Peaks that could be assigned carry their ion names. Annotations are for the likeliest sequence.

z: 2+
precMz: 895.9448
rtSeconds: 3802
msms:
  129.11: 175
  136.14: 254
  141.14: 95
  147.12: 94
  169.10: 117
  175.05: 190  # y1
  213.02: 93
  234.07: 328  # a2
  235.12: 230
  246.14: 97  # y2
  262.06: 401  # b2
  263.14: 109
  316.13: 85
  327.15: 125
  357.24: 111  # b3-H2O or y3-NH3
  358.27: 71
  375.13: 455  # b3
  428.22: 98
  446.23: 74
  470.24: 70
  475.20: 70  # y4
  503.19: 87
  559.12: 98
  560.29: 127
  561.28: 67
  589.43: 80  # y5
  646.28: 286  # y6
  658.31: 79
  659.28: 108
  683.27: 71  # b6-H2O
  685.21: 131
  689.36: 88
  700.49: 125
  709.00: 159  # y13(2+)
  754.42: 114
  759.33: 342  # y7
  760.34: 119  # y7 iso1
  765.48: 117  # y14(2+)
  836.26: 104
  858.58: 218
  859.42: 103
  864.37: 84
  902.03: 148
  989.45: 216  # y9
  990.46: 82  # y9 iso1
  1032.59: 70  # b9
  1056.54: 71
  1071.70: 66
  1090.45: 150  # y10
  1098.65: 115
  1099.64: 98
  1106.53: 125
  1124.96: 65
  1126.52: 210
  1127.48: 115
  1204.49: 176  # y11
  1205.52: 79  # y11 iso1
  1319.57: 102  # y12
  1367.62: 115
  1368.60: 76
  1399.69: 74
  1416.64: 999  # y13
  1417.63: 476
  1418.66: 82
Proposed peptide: NFLPDNTMVLGNTQAR
Probability: 99%
Modifications: none; Molecular formula: C76H123N23O25S; Precursor mass error: -1.7 ppm; Share of listed intensity explained: 48%; Cleavages seen: 12 of 15; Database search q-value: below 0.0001

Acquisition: The proteins were cleaved with trypsin. For these measurements the instrument was Orbitrap Fusion and fragmentation was done by HCD. The fragment scans are low resolution (about ±0.5 m/z).